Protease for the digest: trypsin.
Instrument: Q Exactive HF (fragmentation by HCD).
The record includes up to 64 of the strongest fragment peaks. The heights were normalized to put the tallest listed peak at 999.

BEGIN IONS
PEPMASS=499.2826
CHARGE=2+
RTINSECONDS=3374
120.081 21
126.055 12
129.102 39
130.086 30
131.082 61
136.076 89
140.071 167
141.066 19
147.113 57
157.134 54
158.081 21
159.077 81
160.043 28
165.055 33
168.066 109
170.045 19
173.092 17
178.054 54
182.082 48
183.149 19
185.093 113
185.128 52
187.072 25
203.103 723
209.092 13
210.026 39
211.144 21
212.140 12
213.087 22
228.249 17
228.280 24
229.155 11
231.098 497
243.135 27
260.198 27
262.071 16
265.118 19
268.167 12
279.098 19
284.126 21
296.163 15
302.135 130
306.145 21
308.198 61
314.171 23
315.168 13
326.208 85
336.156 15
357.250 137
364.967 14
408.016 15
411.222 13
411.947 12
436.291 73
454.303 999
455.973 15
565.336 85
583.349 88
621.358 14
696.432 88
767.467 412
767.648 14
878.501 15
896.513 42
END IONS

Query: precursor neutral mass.
A neutral mass of 996.551 Da follows from (m/z − 1.00728) × 2.

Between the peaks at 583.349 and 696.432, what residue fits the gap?
A residue mass of 113.084, that of leucine or isoleucine (L/I), matches the observed gap of 113.083.

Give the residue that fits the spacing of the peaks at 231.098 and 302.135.
The difference is 71.037, which corresponds to alanine (A), residue mass 71.037.

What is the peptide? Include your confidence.
* TEALEPPLK | 99%

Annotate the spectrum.
y1-H2O: 129.102
y1-NH3: 130.086
y1: 147.113
internal AL-CO: 157.134
internal PL-CO: 183.149
internal AL: 185.128
a2: 203.103
internal PL: 211.144
b2-H2O: 213.087
b2: 231.098
internal LE: 243.135
y2: 260.198
b3-H2O: 284.126
internal EAL-H2O: 296.163
b3: 302.135
internal PPL: 308.198
internal EAL: 314.171
y3: 357.250
internal ALEP: 411.222
y4-H2O: 436.291
y4: 454.303
y5-H2O: 565.336
y5: 583.349
y6: 696.432
y7: 767.467
y8-H2O: 878.501
y8: 896.513

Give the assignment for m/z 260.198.
m/z 260.198 corresponds to y2, i.e. the last 2 residues (LK), charge 1+.

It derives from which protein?
GILT-like protein 1 (LOC112464403, A0A6J1QXS6, Temnothorax curvispinosus), residues 184 to 192 (other genes whose proteins hold it: 1).

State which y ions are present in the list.
y1, y2, y3, y4, y5, y6, y7 and y8.

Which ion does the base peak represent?
That peak, m/z 454.303, is y4: the last 4 residues (PPLK), charge 1+.